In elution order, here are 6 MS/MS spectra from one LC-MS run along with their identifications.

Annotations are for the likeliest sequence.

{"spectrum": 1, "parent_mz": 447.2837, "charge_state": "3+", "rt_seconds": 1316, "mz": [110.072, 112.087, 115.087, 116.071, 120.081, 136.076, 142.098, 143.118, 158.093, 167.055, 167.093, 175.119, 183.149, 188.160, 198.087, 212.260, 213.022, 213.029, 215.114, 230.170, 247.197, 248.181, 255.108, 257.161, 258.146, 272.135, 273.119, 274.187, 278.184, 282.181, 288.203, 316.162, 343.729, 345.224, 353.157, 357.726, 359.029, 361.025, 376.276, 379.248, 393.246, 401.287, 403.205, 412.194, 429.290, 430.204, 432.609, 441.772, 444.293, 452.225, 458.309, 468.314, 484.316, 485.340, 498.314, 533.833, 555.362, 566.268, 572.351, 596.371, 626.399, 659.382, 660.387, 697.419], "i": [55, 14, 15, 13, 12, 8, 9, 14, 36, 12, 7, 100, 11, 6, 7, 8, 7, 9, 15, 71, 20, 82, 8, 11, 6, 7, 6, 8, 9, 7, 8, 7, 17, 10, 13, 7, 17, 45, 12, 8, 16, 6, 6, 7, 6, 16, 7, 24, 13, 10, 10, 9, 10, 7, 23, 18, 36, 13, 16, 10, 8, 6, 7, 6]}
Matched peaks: 175.12 is y1, 274.19 is y2, 345.22 is y3, 458.31 is y4, 555.36 is y5, 278.18 is y5^2, 626.40 is y6, 485.34 is b2, 357.73 is b4^2, 393.25 is b5^2, 441.77 is b6^2, 498.31 is b7^2, 533.83 is b8^2, 158.09 is y1-NH3, 257.16 is y2-NH3, 468.31 is b2-NH3, 596.37 is b3-NH3, 697.42 is b4-NH3, 282.18 is internal API, 112.09 is imm. R-NH3, 230.17 is tag ion
ID: (tmt)-RVQTAPIAVR
Confidence: very high
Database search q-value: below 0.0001 | Protein: Asparaginase (Synpcc7942_0166, Q31RX1)

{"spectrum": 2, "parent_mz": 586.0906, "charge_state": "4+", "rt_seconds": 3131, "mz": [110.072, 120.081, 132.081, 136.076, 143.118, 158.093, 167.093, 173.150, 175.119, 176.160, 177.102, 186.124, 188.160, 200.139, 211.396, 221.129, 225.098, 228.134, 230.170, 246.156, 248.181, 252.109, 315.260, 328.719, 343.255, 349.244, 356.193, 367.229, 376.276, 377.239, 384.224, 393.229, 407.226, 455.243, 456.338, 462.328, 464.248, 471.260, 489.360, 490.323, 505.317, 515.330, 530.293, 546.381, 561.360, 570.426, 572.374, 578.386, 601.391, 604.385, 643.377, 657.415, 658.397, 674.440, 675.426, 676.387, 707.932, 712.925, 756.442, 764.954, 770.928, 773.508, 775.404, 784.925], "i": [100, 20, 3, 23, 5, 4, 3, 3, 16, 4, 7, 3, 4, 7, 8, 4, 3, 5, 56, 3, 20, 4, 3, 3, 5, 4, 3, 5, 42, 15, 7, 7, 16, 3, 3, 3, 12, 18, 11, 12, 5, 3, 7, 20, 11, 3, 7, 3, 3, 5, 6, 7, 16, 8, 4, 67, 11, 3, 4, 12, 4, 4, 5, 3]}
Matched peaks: 376.28 is y1, 489.36 is y2, 546.38 is y3, 674.44 is y4, 773.51 is y5, 572.37 is y8^2, 658.40 is y10^2, 707.93 is y11^2, 764.95 is y12^2, 377.24 is b1, 490.32 is b2, 561.36 is b3, 676.39 is b4, 407.23 is b5^2, 464.25 is b6^2, 784.93 is b12^2, 657.42 is y4-NH3, 756.44 is y12-NH3^2, 455.24 is b6-H2O^2, 349.24 is a1, 462.33 is a2, 200.14 is internal VQ-CO, 228.13 is internal VQ, 252.11 is internal HN, 110.07 is imm. H, 120.08 is imm. F, 230.17 is tag ion
ID: (tmt)-FLADHNVGDRTLVQGLK(tmt)
Confidence: very high
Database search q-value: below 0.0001 | Protein: Cytochrome b6-f complex iron-sulfur subunit (petC, Q31NV7)

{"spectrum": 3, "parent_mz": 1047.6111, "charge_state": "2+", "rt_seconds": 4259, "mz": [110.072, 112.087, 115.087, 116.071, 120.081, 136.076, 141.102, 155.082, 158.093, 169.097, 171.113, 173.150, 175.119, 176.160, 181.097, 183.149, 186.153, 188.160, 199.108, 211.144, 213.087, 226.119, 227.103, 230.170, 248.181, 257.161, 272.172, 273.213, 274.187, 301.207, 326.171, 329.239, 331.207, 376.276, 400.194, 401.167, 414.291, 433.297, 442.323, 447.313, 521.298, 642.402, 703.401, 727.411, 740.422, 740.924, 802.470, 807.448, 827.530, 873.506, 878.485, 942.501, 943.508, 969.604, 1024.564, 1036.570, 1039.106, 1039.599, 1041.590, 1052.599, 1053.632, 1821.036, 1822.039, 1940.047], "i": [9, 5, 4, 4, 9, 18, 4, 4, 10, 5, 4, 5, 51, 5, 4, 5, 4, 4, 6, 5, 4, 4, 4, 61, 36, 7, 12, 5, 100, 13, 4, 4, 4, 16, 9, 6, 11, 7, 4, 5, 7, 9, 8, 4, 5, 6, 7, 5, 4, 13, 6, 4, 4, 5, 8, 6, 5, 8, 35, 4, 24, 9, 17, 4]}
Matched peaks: 175.12 is y1, 274.19 is y2, 827.53 is y7, 1053.63 is y9, 301.21 is b1, 414.29 is b2, 642.40 is b4, 1041.59 is b7, 740.42 is b11^2, 1821.04 is b14, 158.09 is y1-NH3, 257.16 is y2-NH3, 1024.56 is b7-NH3, 273.21 is a1, 1039.11 is parent-NH3^2, 199.11 is internal PE-CO, 213.09 is internal DP, 227.10 is internal PE, 326.17 is internal PEV, 400.19 is internal DRQ, 112.09 is imm. R-NH3, 230.17 is tag ion, 740.92 is b11^2 isotope, 1039.60 is parent-NH3^2 isotope, 1822.04 is b14 isotope
ID: (tmt)-AILDRQDPEVLLIDVR
Confidence: very high
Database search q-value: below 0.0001

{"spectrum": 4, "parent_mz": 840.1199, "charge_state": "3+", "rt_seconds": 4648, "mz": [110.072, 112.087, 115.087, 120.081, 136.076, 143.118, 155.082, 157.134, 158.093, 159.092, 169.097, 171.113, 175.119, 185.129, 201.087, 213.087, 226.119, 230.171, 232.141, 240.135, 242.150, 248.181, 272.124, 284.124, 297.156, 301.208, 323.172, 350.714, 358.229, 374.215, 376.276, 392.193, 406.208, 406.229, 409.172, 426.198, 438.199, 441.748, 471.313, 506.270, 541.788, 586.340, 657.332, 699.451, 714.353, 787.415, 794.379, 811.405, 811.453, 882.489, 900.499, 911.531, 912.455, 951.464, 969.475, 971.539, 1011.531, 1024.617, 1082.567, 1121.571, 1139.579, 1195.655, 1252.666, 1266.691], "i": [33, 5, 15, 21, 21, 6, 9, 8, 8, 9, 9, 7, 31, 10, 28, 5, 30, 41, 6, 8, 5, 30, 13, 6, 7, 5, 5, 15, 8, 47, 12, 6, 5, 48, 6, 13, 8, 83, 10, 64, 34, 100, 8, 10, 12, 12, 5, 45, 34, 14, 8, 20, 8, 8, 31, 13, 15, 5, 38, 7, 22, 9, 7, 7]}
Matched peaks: 175.12 is y1, 232.14 is y2, 374.22 is y4, 657.33 is y7, 714.35 is y8, 811.41 is y9, 406.21 is y9^2, 912.46 is y10, 969.48 is y11, 541.79 is y12^2, 1139.58 is y13, 1252.67 is y14, 358.23 is b1, 471.31 is b2, 586.34 is b3, 811.45 is b5, 882.49 is b6, 1011.53 is b7, 1082.57 is b8, 1195.66 is b9, 1266.69 is b10, 158.09 is y1-NH3, 794.38 is y9-NH3, 951.46 is y11-H2O, 1121.57 is y13-H2O, 143.12 is internal IG-CO, 155.08 is internal PG, 157.13 is internal AL-CO, 169.10 is internal PA, 171.11 is internal IG, 185.13 is internal AL, 201.09 is internal AE, 213.09 is internal DP, 226.12 is internal PQ, 242.15 is internal AIG, 272.12 is internal AEA, 284.12 is internal PAD, 297.16 is internal PQA, 323.17 is internal PGPA, 426.20 is internal PQAE, 438.20 is internal PGPAD, 112.09 is imm. R-NH3, 230.17 is tag ion
ID: (tmt)-QLDPQAEALAIGIGTPGPADAAGR
Confidence: very high
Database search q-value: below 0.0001

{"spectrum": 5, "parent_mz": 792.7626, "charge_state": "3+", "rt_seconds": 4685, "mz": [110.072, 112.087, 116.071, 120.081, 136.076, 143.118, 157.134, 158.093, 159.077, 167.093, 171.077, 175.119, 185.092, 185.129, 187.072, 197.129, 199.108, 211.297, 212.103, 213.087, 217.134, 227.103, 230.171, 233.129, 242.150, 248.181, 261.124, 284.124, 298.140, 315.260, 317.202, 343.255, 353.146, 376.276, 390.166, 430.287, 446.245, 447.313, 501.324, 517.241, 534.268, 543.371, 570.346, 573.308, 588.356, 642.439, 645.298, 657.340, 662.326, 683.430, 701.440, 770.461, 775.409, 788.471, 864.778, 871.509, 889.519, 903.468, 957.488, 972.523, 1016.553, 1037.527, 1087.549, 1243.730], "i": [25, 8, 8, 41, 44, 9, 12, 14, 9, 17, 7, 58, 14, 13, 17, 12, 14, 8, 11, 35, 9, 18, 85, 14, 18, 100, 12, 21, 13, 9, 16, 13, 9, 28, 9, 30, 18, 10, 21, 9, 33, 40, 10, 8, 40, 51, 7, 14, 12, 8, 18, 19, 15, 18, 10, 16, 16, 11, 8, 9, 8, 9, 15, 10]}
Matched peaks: 175.12 is y1, 534.27 is y4, 662.33 is y5, 775.41 is y6, 903.47 is y7, 1016.55 is y8, 317.20 is b1, 430.29 is b2, 501.32 is b3, 588.36 is b4, 701.44 is b5, 788.47 is b6, 889.52 is b7, 158.09 is y1-NH3, 517.24 is y4-NH3, 645.30 is y5-NH3, 570.35 is b4-H2O, 683.43 is b5-H2O, 770.46 is b6-H2O, 871.51 is b7-H2O, 284.12 is internal PDA, 112.09 is imm. R-NH3, 120.08 is imm. F, 230.17 is tag ion
ID: (tmt)-SLASISTPDASTLQIQPFDR
Confidence: very high
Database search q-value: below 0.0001 | Protein: Ribosome-recycling factor (frr, Q31QY0)

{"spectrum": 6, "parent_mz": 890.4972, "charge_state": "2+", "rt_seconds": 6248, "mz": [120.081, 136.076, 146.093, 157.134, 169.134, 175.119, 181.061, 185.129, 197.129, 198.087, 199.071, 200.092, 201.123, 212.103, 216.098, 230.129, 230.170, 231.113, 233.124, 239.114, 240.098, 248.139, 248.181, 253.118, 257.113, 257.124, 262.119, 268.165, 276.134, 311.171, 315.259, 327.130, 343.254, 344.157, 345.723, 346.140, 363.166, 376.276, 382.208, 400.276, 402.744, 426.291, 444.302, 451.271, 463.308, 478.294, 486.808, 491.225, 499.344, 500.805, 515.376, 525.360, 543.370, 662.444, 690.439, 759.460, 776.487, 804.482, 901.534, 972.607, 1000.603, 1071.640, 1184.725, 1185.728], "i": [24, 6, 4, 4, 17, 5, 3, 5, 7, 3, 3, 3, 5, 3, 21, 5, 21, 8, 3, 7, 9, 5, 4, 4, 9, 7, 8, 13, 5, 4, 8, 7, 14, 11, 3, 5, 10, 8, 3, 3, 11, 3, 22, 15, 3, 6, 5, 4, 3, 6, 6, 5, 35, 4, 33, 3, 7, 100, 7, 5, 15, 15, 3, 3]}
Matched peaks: 253.12 is y2, 343.25 is b1, 444.30 is b2, 543.37 is b3, 690.44 is b4, 804.48 is b5, 901.53 is b6, 1000.60 is b7, 1071.64 is b8, 1184.73 is b9, 363.17 is y3-H2O, 491.23 is y4-H2O, 426.29 is b2-H2O, 525.36 is b3-H2O, 315.26 is a1, 515.38 is a3, 662.44 is a4, 776.49 is a5, 972.61 is a7, 157.13 is internal AL-CO, 169.13 is internal PV-CO, 185.13 is internal AL, 197.13 is internal PV, 198.09 is internal SQ-H2O, 201.12 is internal TV, 212.10 is internal NP, 216.10 is internal SQ, 248.14 is internal QF-CO, 257.12 is internal QQ, 262.12 is internal FN, 268.17 is internal PVA, 276.13 is internal QF, 311.17 is internal NPV, 344.16 is internal SQQ, 382.21 is internal NPVA, 120.08 is imm. F, 230.17 is tag ion, 1185.73 is b9 isotope
ID: (tmt)-ITVFNPVALSQQFS
Confidence: very high
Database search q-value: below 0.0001 | Protein: Global nitrogen regulator (ntcA, P29283)

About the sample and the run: organism=Synechococcus elongatus PCC 7942 = FACHB-805. Sample details: strain: PCC 7942. Protease used: trypsin. Recorded on Q Exactive HF.